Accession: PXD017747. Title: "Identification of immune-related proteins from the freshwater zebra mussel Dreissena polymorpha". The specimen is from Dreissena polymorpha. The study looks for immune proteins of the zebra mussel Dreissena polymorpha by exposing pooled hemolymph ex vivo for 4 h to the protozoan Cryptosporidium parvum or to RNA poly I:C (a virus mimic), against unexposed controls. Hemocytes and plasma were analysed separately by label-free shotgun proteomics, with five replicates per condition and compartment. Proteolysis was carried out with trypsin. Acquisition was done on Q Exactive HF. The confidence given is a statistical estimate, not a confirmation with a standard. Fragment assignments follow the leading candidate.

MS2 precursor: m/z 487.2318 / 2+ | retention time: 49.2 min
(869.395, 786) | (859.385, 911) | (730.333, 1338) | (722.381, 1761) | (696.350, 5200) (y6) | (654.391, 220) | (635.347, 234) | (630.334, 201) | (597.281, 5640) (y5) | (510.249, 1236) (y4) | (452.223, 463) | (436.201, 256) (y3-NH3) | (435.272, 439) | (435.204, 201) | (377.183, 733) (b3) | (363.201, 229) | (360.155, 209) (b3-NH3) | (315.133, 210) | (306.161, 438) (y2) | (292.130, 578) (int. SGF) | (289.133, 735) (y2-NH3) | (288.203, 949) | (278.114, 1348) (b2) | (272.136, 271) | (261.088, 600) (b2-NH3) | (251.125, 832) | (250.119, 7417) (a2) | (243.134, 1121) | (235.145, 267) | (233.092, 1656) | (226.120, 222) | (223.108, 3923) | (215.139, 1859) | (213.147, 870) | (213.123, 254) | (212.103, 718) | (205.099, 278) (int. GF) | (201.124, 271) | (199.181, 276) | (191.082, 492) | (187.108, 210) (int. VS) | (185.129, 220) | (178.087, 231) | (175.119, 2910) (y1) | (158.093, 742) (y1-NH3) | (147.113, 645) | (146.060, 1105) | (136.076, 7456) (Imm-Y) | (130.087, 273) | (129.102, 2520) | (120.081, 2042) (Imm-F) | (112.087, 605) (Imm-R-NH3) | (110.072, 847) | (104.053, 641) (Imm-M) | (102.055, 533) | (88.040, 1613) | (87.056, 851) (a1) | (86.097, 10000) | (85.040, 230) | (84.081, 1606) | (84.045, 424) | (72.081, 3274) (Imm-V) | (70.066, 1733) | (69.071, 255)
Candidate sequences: {"NYVSGFMR": 0.99}
Modifications: none | Calculated mass: 972.4487 Da | Share of listed intensity explained: 50% | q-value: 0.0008 | Protein: CAAX prenyl protease 2/Lysostaphin resistance protein A-like domain-containing protein (DPMN_180265, A0A9D4EI83) | Position in protein: 112-119 | Taxon: Dreissena polymorpha | Precursor neutral mass: 972.449 Da | Stretches of unproven order: N1-Y2, G5-F6